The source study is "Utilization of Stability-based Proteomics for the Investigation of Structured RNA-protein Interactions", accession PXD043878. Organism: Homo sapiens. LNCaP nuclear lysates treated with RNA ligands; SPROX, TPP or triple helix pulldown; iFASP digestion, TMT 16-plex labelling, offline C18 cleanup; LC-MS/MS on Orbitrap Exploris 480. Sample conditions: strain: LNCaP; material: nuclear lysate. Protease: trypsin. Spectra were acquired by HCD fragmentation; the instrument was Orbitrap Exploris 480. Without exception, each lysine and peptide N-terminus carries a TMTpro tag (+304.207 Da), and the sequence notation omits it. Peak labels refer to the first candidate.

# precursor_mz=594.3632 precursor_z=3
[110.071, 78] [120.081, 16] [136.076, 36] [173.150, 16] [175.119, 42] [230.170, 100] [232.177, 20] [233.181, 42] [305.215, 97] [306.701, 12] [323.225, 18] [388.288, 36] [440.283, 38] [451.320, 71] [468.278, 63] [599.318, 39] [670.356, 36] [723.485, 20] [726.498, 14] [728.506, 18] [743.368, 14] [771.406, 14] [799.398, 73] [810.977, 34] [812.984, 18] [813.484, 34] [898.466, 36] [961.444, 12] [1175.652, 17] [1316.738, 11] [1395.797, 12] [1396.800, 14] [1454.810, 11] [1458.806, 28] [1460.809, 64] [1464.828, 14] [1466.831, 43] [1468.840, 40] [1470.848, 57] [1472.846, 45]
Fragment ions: 136.076 imm(Y), 305.215 cleaved tag, 440.283 a1, 451.320 y1, 468.278 b1, 599.318 b2, 670.356 b3, 771.406 a4, 799.398 b4, 898.466 b5
Best match: YMAEVKK
Confidence: 99%
PTMs: only the fixed ones; Calculated monoisotopic mass: 1780.0739 Da; Source protein: Telomerase RNA component interacting RNase (TRIR, Q9BQ61); Protein positions: 153-159; Organism: Homo sapiens